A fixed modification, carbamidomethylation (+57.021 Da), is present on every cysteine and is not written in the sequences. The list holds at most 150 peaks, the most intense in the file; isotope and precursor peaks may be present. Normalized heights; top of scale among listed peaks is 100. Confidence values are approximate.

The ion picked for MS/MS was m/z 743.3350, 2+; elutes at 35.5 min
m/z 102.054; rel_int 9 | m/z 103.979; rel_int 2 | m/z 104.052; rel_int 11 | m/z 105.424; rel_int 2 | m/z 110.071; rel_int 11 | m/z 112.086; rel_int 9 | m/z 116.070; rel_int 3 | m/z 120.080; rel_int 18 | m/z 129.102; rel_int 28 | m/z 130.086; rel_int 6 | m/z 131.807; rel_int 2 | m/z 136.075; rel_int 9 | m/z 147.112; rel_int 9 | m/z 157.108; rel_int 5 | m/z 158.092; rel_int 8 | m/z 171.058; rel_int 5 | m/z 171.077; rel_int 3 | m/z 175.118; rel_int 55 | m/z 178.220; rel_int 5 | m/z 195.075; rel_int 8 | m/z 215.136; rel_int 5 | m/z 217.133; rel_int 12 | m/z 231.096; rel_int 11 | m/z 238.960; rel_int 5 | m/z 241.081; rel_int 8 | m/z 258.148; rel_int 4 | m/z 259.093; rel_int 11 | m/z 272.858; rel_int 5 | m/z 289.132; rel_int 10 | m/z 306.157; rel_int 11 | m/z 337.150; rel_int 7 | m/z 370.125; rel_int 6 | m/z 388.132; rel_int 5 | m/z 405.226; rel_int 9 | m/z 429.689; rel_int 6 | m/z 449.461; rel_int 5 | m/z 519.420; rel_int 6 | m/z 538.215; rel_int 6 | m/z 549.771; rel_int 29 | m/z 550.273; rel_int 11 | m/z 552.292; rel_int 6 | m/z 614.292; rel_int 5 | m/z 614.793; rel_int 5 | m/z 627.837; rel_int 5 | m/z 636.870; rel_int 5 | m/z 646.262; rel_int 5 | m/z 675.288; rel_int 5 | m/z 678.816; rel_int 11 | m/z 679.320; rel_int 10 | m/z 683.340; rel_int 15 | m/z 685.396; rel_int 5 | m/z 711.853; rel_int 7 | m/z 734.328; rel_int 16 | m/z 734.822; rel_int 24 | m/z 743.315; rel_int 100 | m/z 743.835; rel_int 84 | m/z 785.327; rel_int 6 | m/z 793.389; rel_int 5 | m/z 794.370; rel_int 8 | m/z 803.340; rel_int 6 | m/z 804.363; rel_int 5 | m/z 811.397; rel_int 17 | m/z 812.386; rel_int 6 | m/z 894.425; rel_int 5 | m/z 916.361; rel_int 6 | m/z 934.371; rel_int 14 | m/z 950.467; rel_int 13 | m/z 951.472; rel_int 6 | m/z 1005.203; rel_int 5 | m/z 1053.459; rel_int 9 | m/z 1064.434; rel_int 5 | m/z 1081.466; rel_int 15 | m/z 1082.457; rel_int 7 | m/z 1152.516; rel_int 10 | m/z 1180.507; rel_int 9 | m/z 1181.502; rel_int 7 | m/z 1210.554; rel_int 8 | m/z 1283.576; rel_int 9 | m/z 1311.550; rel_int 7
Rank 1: EEEMRQMFVMR
Probability: 99%
Not ruled out: nothing close
Mods: none | Formula: C61H100N18O19S3 | Calculated monoisotopic mass: 1484.6574 Da | Mass error: -1.3 ppm | Matched intensity: 52%
Fragment assignments:
102.054	a1
104.052	imm. M
112.086	imm. R-NH3
120.080	imm. F
157.108	y1-H2O
158.092	y1-NH3
175.118	y1
231.096	a2
241.081	b2-H2O
259.093	b2
289.132	y2-NH3
306.157	y2
370.125	b3-H2O
388.132	b3
405.226	y3
549.771	y8++
550.273	y8++ isotope
552.292	y4
614.292	y9++
614.793	y9++ isotope
675.288	b5
678.816	y10++
679.320	y10++ isotope
683.340	y5
734.328	precursor-H2O++
734.822	precursor-NH3++
785.327	b6-H2O
794.370	y6-NH3
803.340	b6
811.397	y6
916.361	b7-H2O
934.371	b7
950.467	y7-NH3
951.472	y7-NH3 isotope
1064.434	b8-NH3
1081.466	b8
1152.516	a9
1180.507	b9
1181.502	b9 isotope
1210.554	y9-NH3
1311.550	b10

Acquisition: Experimental condition: run type: standard. Fragmentation method: HCD. Source: synthetic peptides.